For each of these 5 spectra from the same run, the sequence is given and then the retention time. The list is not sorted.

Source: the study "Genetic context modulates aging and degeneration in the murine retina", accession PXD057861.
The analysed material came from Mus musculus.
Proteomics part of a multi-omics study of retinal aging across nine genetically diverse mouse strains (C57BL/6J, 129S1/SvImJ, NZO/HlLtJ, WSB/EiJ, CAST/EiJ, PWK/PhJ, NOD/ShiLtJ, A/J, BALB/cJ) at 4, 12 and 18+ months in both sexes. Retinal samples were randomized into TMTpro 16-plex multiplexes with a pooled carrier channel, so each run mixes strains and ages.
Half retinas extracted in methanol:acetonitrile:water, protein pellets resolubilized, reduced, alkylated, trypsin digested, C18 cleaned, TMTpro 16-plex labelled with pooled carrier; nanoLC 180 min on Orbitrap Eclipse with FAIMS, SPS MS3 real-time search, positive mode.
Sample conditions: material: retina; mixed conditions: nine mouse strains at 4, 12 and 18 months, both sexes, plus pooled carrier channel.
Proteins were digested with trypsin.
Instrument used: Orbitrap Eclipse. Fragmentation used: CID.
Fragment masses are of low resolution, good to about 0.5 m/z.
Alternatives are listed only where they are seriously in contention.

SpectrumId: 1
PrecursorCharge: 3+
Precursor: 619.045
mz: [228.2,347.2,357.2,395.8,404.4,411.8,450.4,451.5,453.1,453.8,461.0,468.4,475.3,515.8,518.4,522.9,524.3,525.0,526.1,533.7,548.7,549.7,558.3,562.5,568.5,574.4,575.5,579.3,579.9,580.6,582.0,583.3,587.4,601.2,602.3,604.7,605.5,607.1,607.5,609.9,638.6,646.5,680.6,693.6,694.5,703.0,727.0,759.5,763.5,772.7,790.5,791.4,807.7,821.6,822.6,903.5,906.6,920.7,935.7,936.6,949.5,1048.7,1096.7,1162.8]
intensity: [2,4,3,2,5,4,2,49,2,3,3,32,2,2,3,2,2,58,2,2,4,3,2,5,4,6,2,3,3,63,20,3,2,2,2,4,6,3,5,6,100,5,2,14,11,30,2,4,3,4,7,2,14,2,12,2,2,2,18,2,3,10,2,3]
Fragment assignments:
y4(2+)	404.4
y1	451.5
y5(2+)	461.0
b5(2+)	468.4
b6(2+)	525.0
y2-H2O	562.5
y2	580.6
y7(2+) or b7(2+)	582.0
b8(2+)	638.6
y3 or b3	693.6
b9(2+)	703.0
y4	807.7
b4	822.6
y5	920.7
b5	935.7
b5 M+1	936.6
b6	1048.7
Shortlist:
1. [TMTpro]-LFQELLNLEK[TMTpro] 99%
Eluted at 133.8 min

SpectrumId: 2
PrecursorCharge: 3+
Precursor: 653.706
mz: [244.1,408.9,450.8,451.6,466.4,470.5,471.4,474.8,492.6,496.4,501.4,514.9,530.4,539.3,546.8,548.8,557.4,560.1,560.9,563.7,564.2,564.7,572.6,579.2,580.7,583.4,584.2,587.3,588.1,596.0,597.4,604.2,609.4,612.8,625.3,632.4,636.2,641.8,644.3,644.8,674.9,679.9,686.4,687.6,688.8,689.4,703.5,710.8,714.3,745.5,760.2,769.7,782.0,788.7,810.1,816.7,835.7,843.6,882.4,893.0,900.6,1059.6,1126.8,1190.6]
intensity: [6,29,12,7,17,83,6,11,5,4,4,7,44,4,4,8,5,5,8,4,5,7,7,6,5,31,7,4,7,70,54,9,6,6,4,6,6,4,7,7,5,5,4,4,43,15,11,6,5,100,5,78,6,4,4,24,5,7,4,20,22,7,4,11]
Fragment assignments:
b5(2+)	408.9
y7(2+)	450.8
b6(2+)	466.4
y4	470.5
y4 M+1	471.4
y8(2+)	514.9
b7(2+)	530.4
y9(2+)	572.6
y5	583.4
b8(2+)	596.0
b3	632.4
b9(2+)	688.8
b4	703.5
b10(2+)	745.5
y6	769.7
b5	816.7
b12(2+)	843.6
b13(2+)	893.0
y7	900.6
b7	1059.6
b8	1190.6
Shortlist:
1. [TMTpro]-VLDAIDQMWLPVVR 99%
Eluted at 149.4 min

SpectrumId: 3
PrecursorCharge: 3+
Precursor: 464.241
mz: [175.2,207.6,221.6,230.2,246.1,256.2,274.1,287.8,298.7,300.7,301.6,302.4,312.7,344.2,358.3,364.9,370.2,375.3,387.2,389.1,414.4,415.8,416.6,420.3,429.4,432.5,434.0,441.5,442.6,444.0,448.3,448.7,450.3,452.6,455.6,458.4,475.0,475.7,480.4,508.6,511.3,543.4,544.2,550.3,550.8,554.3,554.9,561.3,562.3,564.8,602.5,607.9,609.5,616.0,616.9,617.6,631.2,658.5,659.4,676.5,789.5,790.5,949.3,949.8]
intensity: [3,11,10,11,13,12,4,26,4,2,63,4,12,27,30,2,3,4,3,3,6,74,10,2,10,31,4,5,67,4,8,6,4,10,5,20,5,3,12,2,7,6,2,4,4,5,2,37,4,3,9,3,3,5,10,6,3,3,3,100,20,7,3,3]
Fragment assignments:
y1	175.2
b2(2+)	301.6
b3(2+) or y3-NH3	358.3
y3	375.3
b4(2+)	415.8
y4	432.5
b1	442.6
prec-H2O(3+)	458.4
b5(2+)	480.4
y5	561.3
y5 M+1	562.3
b2	602.5
y6	676.5
y7	789.5
y7 M+1	790.5
Shortlist:
1. [TMTpro]-HC[Carbamidomethyl]LDEGTVR 99%
Eluted at 30.5 min

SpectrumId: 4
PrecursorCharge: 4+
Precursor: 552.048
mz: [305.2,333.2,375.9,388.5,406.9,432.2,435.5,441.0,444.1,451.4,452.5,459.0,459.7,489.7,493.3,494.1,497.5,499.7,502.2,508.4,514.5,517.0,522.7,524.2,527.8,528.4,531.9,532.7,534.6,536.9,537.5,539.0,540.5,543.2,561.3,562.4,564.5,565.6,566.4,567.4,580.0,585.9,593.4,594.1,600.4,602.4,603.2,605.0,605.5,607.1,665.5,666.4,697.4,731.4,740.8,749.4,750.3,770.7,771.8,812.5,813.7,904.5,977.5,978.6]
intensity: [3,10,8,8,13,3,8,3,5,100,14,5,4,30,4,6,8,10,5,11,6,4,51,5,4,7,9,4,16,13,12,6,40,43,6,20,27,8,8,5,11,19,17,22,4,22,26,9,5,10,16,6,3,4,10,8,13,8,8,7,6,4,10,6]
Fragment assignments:
y1	451.4
y1 M+1	452.5
y6(2+)	497.5
y2	522.7
b7(2+)	543.2
b8-H2O(2+)	562.4
y9(2+)	605.0
b9(2+)	607.1
b3	665.5
b3 M+1	666.4
b4	812.5
Shortlist:
1. [TMTpro]-NFVFGQSGAGNNWAK[TMTpro] 99%
Eluted at 92.2 min

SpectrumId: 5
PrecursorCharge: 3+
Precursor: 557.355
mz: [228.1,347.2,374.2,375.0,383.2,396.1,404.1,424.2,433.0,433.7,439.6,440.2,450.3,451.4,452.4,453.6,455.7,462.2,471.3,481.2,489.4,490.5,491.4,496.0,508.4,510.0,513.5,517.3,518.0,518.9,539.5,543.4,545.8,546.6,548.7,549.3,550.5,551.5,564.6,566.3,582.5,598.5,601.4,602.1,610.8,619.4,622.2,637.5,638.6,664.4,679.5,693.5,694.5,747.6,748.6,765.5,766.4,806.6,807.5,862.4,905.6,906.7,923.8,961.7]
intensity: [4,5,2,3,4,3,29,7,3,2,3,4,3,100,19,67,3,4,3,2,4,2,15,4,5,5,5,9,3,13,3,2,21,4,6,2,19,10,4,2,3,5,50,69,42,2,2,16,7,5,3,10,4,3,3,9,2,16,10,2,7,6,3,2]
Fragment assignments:
b5(2+)	404.1
y5(2+)	433.0
y1	451.4
y1 M+1	452.4
b6(2+)	453.6
y6(2+)	489.4
b7(2+)	517.3
y2	550.5
b9-H2O(2+)	601.4
b9(2+)	610.8
y3	637.5
y3 M+1	638.6
b4	693.5
b4 M+1	694.5
y4	765.5
y4 M+1	766.4
b5	806.6
b5 M+1	807.5
b6	905.6
Shortlist:
1. [TMTpro]-AFVAIVQSVK[TMTpro] 99%
Eluted at 108.2 min